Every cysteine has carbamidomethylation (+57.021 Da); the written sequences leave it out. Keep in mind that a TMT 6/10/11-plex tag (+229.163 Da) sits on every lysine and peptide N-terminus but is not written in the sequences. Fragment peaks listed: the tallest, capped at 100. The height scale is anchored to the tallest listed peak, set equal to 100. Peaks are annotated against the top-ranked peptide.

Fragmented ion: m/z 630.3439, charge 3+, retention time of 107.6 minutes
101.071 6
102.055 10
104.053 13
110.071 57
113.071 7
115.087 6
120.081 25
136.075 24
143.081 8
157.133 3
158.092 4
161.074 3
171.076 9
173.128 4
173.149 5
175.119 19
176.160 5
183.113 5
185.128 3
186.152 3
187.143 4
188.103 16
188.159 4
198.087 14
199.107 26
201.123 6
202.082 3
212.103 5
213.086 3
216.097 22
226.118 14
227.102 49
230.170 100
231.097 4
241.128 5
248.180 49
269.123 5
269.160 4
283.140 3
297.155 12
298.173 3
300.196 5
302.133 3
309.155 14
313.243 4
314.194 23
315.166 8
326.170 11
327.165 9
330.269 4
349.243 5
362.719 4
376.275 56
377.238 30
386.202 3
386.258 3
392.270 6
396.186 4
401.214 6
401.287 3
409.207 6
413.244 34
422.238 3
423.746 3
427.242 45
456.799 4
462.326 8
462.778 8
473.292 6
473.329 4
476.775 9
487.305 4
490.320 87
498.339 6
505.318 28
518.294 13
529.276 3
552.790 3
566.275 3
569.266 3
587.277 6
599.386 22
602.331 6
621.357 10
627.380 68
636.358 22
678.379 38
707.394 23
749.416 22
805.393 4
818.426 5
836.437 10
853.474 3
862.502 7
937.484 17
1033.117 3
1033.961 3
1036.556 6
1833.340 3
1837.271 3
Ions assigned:
- y1 +K, 376.28
- y2 +E, 505.32
- y3 +M, 636.36
- y4 +A, 707.39
- y5 +E, 836.44
- y6 +T, 937.48
- y7 +V, 1036.56
- b1 +F, 377.24
- b2 +L, 490.32
- b3 +H, 627.38
- b3^2, 314.19
- b4^2 +P, 362.72
- b5 +E, 853.47
- b5^2, 427.24
- b6^2 +V, 476.78
- y2-H2O, 487.31
- y5-H2O, 818.43
- b7-H2O^2, 518.29
- a1, 349.24
- a2, 462.33
- a3, 599.39
- int VT-CO, 173.13
- int VT-H2O, 183.11
- int PE-CO, 199.11
- int VT, 201.12
- int TE-H2O, 213.09
- int PE, 227.10
- int TE, 231.10
- int TEA, 302.13
- int PEV, 326.17
- Imm-E, 102.06
- Imm-M, 104.05
- Imm-H, 110.07
- Imm-F, 120.08
- intact tag, 230.17
Candidate sequences:
1) FLHPEVTEAMEK (99%)
Modifications: only the fixed ones; Calculated mass: 1888.0170 Da; Mass error: -3.8 ppm; Intensity explained: 61%; Bonds covered: 11 of 11; Order taken from the database: none

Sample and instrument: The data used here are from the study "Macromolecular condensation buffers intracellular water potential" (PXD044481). Derived from Mus musculus. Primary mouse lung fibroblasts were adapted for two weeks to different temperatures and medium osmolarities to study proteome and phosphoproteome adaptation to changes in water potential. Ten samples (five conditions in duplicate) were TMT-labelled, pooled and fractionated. Recorded for this sample: material: primary lung fibroblasts; tmt channels: control, hypoosmotic, hyperosmotic, low temperature, high temperature (duplicates) mixed in one run. Enzyme used for proteolysis: trypsin. Run on Q Exactive, fragmented with HCD.